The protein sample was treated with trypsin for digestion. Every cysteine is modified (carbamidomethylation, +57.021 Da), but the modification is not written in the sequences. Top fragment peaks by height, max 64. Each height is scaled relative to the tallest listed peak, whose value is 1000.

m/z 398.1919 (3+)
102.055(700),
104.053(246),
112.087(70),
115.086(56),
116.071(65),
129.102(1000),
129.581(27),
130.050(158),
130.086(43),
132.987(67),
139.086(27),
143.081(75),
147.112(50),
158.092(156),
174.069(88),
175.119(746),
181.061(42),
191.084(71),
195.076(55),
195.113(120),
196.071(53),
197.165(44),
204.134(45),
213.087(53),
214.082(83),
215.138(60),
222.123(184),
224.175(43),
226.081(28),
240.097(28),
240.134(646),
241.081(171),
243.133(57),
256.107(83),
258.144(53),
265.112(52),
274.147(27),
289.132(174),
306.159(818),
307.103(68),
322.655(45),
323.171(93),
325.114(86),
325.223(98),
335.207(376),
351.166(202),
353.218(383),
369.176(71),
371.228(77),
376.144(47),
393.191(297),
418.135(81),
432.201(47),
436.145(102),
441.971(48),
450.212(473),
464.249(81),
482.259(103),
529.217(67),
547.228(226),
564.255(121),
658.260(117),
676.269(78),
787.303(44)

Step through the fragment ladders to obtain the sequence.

With m/z 398.1919 and charge 3+, the precursor has a neutral mass of 1191.554 Da.

y series (read from the C-terminus; start 19.018, water plus a proton):
y1 175.119: +156.101 = R
y2 306.159: +131.040 = M
y3 393.191: +87.032 = S
y4 450.212: +57.021 = G
y5 564.255: +114.043 = N
Interval from the last y ion to the full peptide (MH+): 628.31 = residues not identified by this step

From the N-terminus, the b series, with one proton (1.007) as its origin:
b2 258.144: +257.137 = a gap that may be E + K, or R + T (this step gives no order)
b3 371.228: +113.084 = L/I

Between the cleavages of b 371.228 and y 564.255, by the precursor mass: 258.09 = possibly E + E

The steps fix <gap 257.137>L<gap 258.09>NGSMR, where a mass stands for residues that they leave open. Mass does not tell L from I, so L stands for either.

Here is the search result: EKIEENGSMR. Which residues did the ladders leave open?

Gap 257.137 -> EK (257.138)
Gap 258.09 -> EE (258.085)
Peptide mass: 1191.555 Da (calculated).

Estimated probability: 99%
Annotated peaks:
y1: 175.119
y2: 306.159
y3: 393.191
y4: 450.212
y5: 564.255
b2: 258.144
b3: 371.228
y1-NH3: 158.092
y2-NH3: 289.132
y4-H2O: 432.201
y5-NH3: 547.228
y6-NH3: 676.269
b2-H2O: 240.134
b3-H2O: 353.218
b4-H2O: 482.259
a1: 102.055
internal IE-CO: 215.138
internal IE: 243.133
immonium M: 104.053
immonium R-NH3: 112.087